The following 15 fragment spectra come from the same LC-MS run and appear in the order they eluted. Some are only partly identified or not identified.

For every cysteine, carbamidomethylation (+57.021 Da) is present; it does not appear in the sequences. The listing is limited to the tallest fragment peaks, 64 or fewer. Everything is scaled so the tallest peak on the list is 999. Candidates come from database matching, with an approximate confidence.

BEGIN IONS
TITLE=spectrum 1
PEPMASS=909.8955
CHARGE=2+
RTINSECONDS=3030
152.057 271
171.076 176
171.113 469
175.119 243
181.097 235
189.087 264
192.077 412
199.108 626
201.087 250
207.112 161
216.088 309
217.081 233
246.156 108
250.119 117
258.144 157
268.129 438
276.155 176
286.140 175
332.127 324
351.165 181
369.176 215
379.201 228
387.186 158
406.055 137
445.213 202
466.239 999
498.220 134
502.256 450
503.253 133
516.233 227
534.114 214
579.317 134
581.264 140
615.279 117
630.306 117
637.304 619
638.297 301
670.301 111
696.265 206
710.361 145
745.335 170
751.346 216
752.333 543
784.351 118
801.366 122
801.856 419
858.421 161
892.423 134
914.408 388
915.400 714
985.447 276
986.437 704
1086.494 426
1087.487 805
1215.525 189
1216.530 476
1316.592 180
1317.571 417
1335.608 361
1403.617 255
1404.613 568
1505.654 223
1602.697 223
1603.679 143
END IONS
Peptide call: SEPTSTETAYNGN(deam)GYAR
Confidence: 0.55
Also possible: SEPTSTETAYN(deam)GNGYAR (confidence 0.40)
These differ only in where the modification sits.
Ion assignments (first sequence): 171.113 (int. PT-CO), 175.119 (y1), 181.097 (int. PT-H2O), 189.087 (a2), 199.108 (int. PT), 217.081 (b2), 246.156 (y2), 286.140 (a3), 387.186 (int. PTST), 466.239 (y4), 516.233 (int. PTSTE), 581.264 (y5), 638.297 (y6), 752.333 (y7), 801.856 (y15++), 915.400 (y8), 986.437 (y9), 1087.487 (y10), 1216.530 (y11), 1317.571 (y12), 1404.613 (y13), 1505.654 (y14), 1602.697 (y15)

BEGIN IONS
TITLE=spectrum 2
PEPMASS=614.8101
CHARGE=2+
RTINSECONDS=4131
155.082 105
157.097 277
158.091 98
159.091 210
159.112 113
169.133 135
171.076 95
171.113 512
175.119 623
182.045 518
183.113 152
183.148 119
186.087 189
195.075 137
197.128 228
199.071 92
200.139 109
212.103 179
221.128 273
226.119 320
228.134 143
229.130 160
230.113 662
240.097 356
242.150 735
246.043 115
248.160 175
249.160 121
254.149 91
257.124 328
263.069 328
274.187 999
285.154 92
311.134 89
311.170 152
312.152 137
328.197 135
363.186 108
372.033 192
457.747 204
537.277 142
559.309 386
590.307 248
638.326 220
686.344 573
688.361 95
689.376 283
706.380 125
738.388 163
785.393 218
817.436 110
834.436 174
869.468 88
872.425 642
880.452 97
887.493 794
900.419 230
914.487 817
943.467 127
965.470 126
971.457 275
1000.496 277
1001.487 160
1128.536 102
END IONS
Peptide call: VGAGAWAPEDVR at M+1
Confidence: 0.99
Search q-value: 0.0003
Order not fixed by the main ion series: A7-D10
Ion assignments: 157.097 (b2), 158.091 (y1-NH3), 159.091 (immonium W), 175.119 (y1), 186.087 (int. GAG), 200.139 (a3), 228.134 (b3), 257.124 (int. GAGA), 274.187 (y2), 285.154 (b4), 686.344 (y6), 872.425 (y7), 943.467 (y8), 1000.496 (y9), 1128.536 (y11)

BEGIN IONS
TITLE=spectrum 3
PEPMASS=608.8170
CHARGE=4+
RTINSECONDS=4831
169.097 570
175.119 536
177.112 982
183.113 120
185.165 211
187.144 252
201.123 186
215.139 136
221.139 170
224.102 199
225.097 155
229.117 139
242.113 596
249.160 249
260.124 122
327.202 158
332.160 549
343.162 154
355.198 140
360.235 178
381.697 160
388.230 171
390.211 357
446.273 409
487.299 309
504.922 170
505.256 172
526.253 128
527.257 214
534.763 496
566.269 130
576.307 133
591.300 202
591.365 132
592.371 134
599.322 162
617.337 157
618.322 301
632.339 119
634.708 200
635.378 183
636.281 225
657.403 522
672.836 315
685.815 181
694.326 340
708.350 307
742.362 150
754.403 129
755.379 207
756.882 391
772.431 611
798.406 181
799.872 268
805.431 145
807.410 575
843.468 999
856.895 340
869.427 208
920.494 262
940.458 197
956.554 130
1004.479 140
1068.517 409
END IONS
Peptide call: VSQNHQLIPAYLGAANHGN(deam)GLTR
Confidence: 0.90
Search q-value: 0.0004
Order not fixed by the main ion series: V1-H5, G13-A14, G18-N19, G20-T22
Ion assignments: 169.097 (b2-H2O), 175.119 (y1), 332.160 (int. PAY), 343.162 (int. GN(deam)GL), 446.273 (y4), 504.922 (y15+++), 505.256 (y15+++ 13C), 526.253 (y11-NH3++), 534.763 (y11++), 566.269 (b5), 591.300 (y12++), 618.322 (y6), 672.836 (y13++), 694.326 (b6), 708.350 (y14++), 755.379 (y7), 756.882 (y15++), 807.410 (b7), 869.427 (y8), 920.494 (b8), 940.458 (y9), 1068.517 (y11)

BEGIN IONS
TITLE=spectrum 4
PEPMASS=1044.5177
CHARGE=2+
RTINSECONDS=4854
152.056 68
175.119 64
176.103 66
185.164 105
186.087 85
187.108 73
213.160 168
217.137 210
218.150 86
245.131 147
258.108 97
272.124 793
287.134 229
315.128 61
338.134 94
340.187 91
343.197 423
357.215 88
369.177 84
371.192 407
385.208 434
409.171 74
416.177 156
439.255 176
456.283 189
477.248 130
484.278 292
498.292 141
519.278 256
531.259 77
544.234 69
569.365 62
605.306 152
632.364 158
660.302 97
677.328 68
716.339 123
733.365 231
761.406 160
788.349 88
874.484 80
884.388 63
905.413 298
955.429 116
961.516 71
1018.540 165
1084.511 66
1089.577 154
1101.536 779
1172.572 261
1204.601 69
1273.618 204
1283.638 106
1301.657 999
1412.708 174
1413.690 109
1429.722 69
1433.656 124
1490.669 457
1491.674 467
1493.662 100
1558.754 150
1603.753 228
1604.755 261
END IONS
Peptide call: VGDVILGCTAPVGDQGACVAK at M+1
Confidence: 0.99
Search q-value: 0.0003
Order not fixed by the main ion series: V1-D3, P11-V12, G13-D14, G16-A17, C18-V19, A20-K21
Ion assignments: 218.150 (y2), 272.124 (b3), 343.197 (a4), 369.177 (int. PVGD), 371.192 (b4), 385.208 (int. GDVI), 456.283 (a5), 477.248 (y4), 484.278 (b5), 531.259 (y5-NH3), 605.306 (y6), 716.339 (y7-NH3), 733.365 (y7), 905.413 (y9), 1084.511 (y11-NH3), 1101.536 (y11), 1172.572 (y12), 1273.618 (y13), 1433.656 (y14), 1490.669 (y15), 1491.674 (y15 13C), 1603.753 (y16), 1604.755 (y16 13C)

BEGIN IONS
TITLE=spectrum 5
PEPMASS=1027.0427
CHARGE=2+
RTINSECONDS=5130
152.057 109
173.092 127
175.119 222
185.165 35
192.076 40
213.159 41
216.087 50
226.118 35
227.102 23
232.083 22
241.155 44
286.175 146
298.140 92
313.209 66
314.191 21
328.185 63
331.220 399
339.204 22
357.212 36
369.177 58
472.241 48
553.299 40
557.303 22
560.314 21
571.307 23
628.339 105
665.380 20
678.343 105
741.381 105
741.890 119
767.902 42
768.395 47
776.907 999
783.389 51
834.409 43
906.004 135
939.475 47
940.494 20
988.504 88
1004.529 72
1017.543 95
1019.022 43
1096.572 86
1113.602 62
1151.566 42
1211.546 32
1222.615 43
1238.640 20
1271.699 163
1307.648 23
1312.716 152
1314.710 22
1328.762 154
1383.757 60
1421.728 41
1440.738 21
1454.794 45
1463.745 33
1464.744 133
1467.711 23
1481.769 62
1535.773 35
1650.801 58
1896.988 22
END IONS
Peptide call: TALVDAPEAAPIQSELDRR at M+1
Confidence: 0.99
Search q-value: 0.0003
Order not fixed by the main ion series: T1-A2, V4-D5, P7-E8, P11-D17
Ion assignments: 173.092 (b2), 175.119 (y1), 185.165 (int. LV-CO), 213.159 (int. LV), 227.102 (int. PE), 286.175 (b3), 298.140 (int. APE), 313.209 (y2-H2O), 314.191 (y2-NH3), 328.185 (int. LVD), 331.220 (y2), 339.204 (int. PIQ), 369.177 (int. APEA), 553.299 (b6-H2O), 557.303 (y9++), 571.307 (b6), 628.339 (y11++), 741.381 (y13++), 767.902 (y14-H2O++), 768.395 (y14-NH3++), 776.907 (y14++), 939.475 (b10), 940.494 (y17++), 1096.572 (y9-NH3), 1113.602 (y9), 1238.640 (y11-NH3), 1463.745 (y13-H2O), 1464.744 (y13-NH3), 1481.769 (y13), 1535.773 (y14-NH3), 1650.801 (y15-NH3)

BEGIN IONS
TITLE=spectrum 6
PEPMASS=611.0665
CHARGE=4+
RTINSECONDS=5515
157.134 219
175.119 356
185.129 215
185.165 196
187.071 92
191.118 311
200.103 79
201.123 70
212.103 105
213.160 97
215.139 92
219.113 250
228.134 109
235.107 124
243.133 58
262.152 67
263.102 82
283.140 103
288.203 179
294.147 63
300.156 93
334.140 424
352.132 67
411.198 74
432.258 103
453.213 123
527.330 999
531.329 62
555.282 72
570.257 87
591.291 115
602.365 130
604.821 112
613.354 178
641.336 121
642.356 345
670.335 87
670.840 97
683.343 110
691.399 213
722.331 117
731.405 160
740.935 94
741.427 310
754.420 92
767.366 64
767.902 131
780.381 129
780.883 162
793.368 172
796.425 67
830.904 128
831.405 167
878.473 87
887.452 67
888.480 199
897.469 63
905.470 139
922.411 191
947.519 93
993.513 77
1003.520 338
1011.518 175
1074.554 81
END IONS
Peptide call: ALAPNAQITGYMVQMGPHRIDR at M+2
Confidence: 0.90
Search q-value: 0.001
Order not fixed by the main ion series: A1-L2, A3-Q7, G10-Y11, Q14-D21
Ion assignments: 157.134 (a2), 175.119 (y1), 185.129 (b2), 555.282 (y9++), 604.821 (y10++), 670.335 (y11++), 670.840 (y11++ 13C), 780.381 (y13++), 780.883 (y13++ 13C), 830.904 (y14++), 831.405 (y14++ 13C), 887.452 (y15++)

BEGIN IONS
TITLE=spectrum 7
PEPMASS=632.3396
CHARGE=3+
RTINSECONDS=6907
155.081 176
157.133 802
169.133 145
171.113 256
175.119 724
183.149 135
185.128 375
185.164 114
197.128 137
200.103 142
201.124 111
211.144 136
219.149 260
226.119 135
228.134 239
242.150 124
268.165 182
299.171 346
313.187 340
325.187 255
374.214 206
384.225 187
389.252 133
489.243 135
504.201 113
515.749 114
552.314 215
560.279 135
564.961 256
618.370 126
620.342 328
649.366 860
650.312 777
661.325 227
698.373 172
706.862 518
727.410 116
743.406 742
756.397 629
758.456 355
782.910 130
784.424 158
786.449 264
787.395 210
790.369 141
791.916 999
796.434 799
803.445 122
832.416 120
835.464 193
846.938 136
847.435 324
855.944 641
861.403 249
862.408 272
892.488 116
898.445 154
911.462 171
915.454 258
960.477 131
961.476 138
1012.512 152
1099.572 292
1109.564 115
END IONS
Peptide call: no reliable match

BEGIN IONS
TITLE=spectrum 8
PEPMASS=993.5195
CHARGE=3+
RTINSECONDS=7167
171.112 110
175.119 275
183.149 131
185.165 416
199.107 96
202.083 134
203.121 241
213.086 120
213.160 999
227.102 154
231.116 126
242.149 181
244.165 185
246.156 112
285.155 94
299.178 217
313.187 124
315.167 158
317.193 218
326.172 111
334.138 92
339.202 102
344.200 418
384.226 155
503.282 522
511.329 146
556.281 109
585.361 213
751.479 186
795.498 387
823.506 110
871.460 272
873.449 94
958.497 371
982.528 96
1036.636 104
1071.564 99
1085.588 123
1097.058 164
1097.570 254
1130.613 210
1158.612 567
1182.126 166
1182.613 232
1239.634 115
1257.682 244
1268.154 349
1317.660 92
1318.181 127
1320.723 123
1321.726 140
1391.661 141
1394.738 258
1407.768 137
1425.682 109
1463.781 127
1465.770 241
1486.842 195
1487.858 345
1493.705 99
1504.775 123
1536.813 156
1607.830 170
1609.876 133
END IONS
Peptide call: VLMVGDGLNDTAALAAAHVSISPASALDAAR at M+1
Confidence: 0.99
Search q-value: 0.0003
Order not fixed by the main ion series: V1-L2, G7-L8, N9-D10, T11-L14, P23-D28
Ion assignments: 171.112 (int. GL), 175.119 (y1), 185.165 (a2), 203.121 (int. MV-CO), 213.160 (b2), 231.116 (int. MV), 246.156 (y2), 285.155 (int. GLN), 317.193 (y3), 344.200 (b3), 871.460 (y9), 958.497 (y10), 982.528 (y21++), 1071.564 (y11), 1097.058 (y23++), 1158.612 (y12), 1182.126 (y25++), 1239.634 (y26++), 1257.682 (y13), 1268.154 (y27++), 1317.660 (y28++), 1394.738 (y14), 1465.770 (y15), 1536.813 (y16), 1607.830 (y17)

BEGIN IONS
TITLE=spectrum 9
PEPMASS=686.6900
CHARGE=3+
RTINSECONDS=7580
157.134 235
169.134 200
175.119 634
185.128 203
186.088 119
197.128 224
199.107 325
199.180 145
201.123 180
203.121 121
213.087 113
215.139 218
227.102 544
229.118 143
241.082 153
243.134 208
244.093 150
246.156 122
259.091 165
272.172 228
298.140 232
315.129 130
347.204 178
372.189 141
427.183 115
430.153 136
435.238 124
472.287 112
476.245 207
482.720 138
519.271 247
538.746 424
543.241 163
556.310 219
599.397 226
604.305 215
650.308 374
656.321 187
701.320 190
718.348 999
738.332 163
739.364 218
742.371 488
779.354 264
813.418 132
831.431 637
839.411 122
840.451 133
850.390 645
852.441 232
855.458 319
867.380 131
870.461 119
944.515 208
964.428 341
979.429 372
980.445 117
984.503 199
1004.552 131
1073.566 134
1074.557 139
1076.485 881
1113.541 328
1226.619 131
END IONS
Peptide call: AGDKAIDALEELINQETAR at M+1
Confidence: 0.99
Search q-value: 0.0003
Order not fixed by the main ion series: A1-D3, A5-I6, D7-A8
Ion assignments: 175.119 (y1), 244.093 (b3), 246.156 (y2), 347.204 (y3), 372.189 (b4), 476.245 (y4), 556.310 (b6), 604.305 (y5), 701.320 (y6-NH3), 718.348 (y6), 742.371 (b8), 813.418 (y7-H2O), 831.431 (y7), 855.458 (b9), 944.515 (y8), 984.503 (b10), 1073.566 (y9), 1113.541 (b11), 1226.619 (b12)

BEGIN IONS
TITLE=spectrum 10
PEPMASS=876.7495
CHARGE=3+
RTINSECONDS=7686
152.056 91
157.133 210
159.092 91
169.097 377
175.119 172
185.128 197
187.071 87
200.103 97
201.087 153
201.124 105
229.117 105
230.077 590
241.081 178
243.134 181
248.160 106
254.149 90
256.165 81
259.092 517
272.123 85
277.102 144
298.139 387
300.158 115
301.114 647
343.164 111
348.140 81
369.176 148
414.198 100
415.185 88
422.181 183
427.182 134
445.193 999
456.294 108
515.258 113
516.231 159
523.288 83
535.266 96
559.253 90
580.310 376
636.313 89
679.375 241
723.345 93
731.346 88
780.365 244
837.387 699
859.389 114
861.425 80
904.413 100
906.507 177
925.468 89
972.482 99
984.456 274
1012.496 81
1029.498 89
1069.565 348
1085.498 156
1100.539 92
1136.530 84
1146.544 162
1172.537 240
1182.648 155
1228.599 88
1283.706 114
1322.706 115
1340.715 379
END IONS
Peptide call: AALDGMTAQLGAAGVDLGELEEAPAEE
Confidence: 0.90
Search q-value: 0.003
Order not fixed by the main ion series: A1-L3, D4-M6, T7-A8, A13-G14, V15-E22
Ion assignments: 200.103 (int. GAA), 256.165 (b3), 259.092 (y2-H2O), 272.123 (int. GVD), 277.102 (y2), 298.139 (int. EAP), 343.164 (int. AGVD), 348.140 (y3), 369.176 (int. EAPA), 415.185 (int. DLGE), 427.182 (y4-H2O), 445.193 (y4), 516.231 (y5), 559.253 (b6), 731.346 (b8), 859.389 (b9), 972.482 (b10), 1029.498 (b11), 1100.539 (b12), 1228.599 (b14)

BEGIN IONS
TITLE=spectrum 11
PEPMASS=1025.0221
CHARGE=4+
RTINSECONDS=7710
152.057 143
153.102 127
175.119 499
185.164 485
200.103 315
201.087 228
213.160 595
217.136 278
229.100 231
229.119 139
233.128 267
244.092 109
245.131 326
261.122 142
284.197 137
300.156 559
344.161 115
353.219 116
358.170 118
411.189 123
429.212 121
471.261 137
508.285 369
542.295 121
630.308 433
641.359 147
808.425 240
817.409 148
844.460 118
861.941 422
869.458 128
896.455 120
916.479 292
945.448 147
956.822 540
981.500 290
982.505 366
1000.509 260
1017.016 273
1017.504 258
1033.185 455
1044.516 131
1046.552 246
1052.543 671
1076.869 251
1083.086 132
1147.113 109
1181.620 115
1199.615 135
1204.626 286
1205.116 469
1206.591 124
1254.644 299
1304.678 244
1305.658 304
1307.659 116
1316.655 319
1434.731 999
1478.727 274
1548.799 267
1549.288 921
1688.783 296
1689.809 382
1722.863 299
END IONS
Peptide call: LVASAQALDMPMPYTVDQIEAAKEETLKASGLTDAYVR at M+1
Confidence: 0.90
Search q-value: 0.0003
Order not fixed by the main ion series: L1-V2, S4-A7, L8-D9, P11-M12, P13-Y14, T15-V16, I19-K28, S30-D34, A35-V37
Ion assignments: 175.119 (y1), 185.164 (a2), 200.103 (int. AQ), 201.087 (int. EA), 213.160 (b2), 229.100 (int. MP), 229.119 (int. LD), 233.128 (int. PY-CO), 244.092 (int. DQ), 261.122 (int. PY), 284.197 (b3), 300.156 (int. ALD), 353.219 (b4-H2O), 358.170 (int. ASAQ), 508.285 (y4), 641.359 (b7), 869.458 (b9), 956.822 (y26+++), 981.500 (y9), 982.505 (b10-H2O), 1000.509 (b10), 1052.543 (y10), 1083.086 (y20++), 1147.113 (y21++), 1204.626 (y22++), 1304.678 (y24++), 1307.659 (b13-H2O), 1434.731 (y26++), 1548.799 (y28++), 1549.288 (b29-H2O++)

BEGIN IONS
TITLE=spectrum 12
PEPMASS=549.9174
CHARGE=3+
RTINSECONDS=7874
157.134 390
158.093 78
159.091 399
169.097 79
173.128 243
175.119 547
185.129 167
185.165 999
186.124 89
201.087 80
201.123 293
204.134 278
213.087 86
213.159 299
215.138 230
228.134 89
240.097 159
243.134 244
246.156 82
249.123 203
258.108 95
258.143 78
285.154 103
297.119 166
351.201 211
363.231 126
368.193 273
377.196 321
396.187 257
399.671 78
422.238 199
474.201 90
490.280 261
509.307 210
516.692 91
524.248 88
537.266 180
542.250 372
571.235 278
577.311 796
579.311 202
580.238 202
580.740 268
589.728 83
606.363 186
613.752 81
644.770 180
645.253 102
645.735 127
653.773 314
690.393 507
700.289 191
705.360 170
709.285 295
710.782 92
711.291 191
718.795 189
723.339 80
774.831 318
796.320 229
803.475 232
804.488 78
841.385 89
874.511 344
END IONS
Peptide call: VLEFPDSVWDAFGK with a calcium ion in place of two protons (+37.947 Da); the site is not settled
Confidence: 0.90
Ion assignments: 159.091 (immonium W), 185.165 (a2), 186.124 (y2-H2O), 204.134 (y2), 213.159 (b2), 351.201 (y3), 422.238 (y4), 537.266 (y5), 571.235 (y10-H2O++), 580.238 (y10++), 580.740 (y10++ 13C), 644.770 (y11-H2O++), 645.253 (y11-NH3++), 653.773 (y11++), 709.285 (y12-H2O++), 723.339 (y6), 774.831 (y13++)

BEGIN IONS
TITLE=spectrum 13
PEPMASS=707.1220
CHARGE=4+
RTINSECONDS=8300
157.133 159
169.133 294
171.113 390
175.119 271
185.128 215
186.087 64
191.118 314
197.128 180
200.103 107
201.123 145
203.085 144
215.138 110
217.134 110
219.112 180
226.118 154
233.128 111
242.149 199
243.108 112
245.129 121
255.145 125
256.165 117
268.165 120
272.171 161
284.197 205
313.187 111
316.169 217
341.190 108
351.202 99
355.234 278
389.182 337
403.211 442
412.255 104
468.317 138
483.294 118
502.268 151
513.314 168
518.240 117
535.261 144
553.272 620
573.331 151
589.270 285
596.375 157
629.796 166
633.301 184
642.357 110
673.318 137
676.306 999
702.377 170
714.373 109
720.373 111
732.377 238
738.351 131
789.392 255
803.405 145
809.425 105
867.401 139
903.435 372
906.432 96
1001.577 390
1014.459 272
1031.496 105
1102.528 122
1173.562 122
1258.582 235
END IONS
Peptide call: VAIALQPVATALFANSPFFEGQPN(deam)GHK
Confidence: 0.85
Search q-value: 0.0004
Order not fixed by the main ion series: V1-A2, P7-N15, P17-F18, G21-Q22, P23-N24, G25-K27
Ion assignments: 171.113 (b2), 256.165 (int. AIA), 268.165 (int. PVA), 284.197 (b3), 313.187 (int. ALQ), 341.190 (y3), 355.234 (b4), 468.317 (b5), 553.272 (y5), 596.375 (b6), 629.796 (y11++), 673.318 (y12++), 738.351 (y7), 867.401 (y8), 1014.459 (y9), 1258.582 (y11)

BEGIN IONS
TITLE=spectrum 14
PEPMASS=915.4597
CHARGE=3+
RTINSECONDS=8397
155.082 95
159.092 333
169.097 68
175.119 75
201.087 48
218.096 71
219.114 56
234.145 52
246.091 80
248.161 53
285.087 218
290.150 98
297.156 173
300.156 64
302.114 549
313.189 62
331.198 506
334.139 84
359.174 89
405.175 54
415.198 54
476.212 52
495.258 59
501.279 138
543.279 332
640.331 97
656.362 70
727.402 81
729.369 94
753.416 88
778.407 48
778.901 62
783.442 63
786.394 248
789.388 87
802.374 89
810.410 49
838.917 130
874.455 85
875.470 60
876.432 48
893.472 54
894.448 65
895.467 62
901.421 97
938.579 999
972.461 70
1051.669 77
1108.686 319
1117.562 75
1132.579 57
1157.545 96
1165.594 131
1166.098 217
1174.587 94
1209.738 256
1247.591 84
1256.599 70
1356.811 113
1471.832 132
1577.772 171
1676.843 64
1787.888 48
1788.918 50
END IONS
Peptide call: WDIPAQTLELPGVQGGWFALPDPSK plus a sodium ion in place of a proton (+21.982 Da), site not determined
Confidence: 0.40
Ion assignments: 159.092 (immonium W), 234.145 (y2), 297.156 (int. PAQ), 302.114 (b2), 313.189 (y3-H2O), 331.198 (y3), 415.198 (b3), 543.279 (y5), 656.362 (y6), 727.402 (y7), 778.407 (y15++), 778.901 (y15++ 13C), 1117.562 (y10), 1165.594 (y22++), 1166.098 (y22++ 13C), 1174.587 (y11)

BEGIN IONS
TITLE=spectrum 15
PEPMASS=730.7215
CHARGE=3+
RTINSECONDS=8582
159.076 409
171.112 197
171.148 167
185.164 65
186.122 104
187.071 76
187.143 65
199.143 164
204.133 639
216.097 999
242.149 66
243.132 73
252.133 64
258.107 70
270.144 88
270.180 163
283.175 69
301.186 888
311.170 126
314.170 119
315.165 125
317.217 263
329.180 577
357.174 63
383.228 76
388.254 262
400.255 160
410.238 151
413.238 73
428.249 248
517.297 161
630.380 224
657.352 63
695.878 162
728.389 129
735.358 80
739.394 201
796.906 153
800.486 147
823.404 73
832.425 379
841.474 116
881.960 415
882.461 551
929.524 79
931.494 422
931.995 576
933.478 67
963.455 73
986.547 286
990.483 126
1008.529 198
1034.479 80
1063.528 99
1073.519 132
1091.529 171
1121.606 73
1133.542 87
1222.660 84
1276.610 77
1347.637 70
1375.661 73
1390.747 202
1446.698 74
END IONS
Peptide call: SAGIVVADSPATLGEAVLEAIGK and a sodium ion in place of a proton (+21.982 Da), position not fixed by the fragments
Confidence: 0.90
Ion assignments: 159.076 (b2), 171.112 (int. GI), 171.148 (int. VV-CO), 186.122 (y2-H2O), 187.071 (int. AD), 199.143 (int. VV), 204.133 (y2), 216.097 (b3), 242.149 (int. AGI), 243.132 (int. LE), 252.133 (int. PAT-H2O), 270.144 (int. PAT), 270.180 (int. GIV), 301.186 (a4), 311.170 (b4-H2O), 314.170 (int. LEA), 317.217 (y3), 329.180 (b4), 357.174 (int. SPAT), 383.228 (int. PATL), 388.254 (y4), 400.255 (a5), 410.238 (b5-H2O), 413.238 (int. AVLE), 428.249 (b5), 517.297 (y5), 630.380 (y6), 695.878 (y14++), 739.394 (y15++), 796.906 (y16++), 800.486 (y8), 832.425 (y17++), 881.960 (y18++), 882.461 (y18++ 13C), 931.494 (y19++), 931.995 (y19++ 13C), 1008.529 (y10), 1121.606 (y11), 1222.660 (y12), 1390.747 (y14)

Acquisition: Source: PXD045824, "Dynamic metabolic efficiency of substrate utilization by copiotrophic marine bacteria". Species listed for the study: Alteromonas macleodii and Ruegeria pomeroyi DSS-3. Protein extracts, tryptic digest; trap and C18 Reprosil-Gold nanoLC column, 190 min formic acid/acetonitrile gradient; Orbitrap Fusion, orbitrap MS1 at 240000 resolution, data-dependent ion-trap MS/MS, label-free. The proteins were cleaved with trypsin. Analysis was carried out on Orbitrap Fusion.